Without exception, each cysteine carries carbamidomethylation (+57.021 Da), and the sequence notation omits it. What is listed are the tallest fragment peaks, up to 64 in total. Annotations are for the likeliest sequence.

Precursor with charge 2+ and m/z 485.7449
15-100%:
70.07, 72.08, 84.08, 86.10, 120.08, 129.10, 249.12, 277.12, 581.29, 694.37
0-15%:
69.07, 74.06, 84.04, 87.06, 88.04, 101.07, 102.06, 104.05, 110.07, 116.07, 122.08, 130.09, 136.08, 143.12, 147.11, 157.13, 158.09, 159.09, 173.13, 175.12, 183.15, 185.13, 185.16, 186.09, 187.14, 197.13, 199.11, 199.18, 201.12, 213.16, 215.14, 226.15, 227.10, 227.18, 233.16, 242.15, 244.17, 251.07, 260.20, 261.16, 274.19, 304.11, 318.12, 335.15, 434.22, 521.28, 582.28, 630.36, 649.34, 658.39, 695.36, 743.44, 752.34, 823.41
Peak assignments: 175.12 y1, 335.15 y2, 434.22 y3, 581.29 y4, 694.37 y5, 823.41 y6, 277.12 b2, 158.09 y1-17, 318.12 y2-17, 249.12 a2, 233.16 LF-28 internal, 261.16 LF internal, 72.08 immonium V, 84.04 immonium E-18, 86.10 immonium L/I, 102.06 immonium E, 120.08 immonium F
Interpretation: FELFVCR
P(correct): 99%
Theoretical neutral mass: 969.4742 Da
Error: +1.1 ppm
Share of listed intensity explained: 57%
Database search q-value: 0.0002
Observed mass: 969.475 Da
Residues whose order the peaks leave open: none

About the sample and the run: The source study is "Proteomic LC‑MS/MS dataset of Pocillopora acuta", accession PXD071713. The biological material was derived from Pocillopora acuta. Conditions of this sample: material: whole larvae (pool of 10); time: stage 4 settler. Proteins were cut into peptides with trypsin. How were the spectra acquired? On Q Exactive HF, using HCD.